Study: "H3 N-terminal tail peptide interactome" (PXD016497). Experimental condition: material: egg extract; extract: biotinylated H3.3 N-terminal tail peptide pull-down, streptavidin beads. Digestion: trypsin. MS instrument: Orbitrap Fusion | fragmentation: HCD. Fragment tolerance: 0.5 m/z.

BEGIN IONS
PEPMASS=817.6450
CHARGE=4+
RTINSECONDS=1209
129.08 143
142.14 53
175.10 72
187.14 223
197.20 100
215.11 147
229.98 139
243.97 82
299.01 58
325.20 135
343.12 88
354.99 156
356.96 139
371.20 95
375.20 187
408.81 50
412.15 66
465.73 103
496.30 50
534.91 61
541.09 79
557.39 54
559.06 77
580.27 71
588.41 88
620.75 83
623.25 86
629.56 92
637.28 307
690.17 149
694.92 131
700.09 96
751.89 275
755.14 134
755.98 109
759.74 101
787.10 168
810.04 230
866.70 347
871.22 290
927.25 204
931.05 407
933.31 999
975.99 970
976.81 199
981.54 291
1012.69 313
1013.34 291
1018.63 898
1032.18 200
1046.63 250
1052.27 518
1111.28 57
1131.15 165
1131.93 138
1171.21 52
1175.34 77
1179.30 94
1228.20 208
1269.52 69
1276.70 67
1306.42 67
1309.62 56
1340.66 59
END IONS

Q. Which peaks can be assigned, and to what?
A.
y1: 175.10
y3: 375.20
y12(2+): 637.28
y13(2+): 694.92
y14(2+): 751.89
y16(2+): 866.70
y17(2+): 931.05
y18(2+): 981.54
y21(2+): 1131.15
y23(2+): 1228.20
y24(3+): 871.22
y26(3+): 933.31
y27(3+): 975.99
y28(3+): 1018.63
y29(3+): 1052.27
b2: 215.11
b3: 343.12
b22(2+): 1175.34
y28-18(3+): 1012.69
b2-18: 197.20
b3-18: 325.20
a2: 187.14
y19(2+) or b29(3+): 1032.18

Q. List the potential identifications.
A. ITQQGERPPPTTTQDDNDIQGGRGQSDISR
P(correct): 99%

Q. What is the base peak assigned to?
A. That's y26(3+) at m/z 933.31, in other words the last 26 residues (GERPPPTTTQDDNDIQGGRGQSDISR), charge 3+.

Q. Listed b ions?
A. b2, b3 and b22.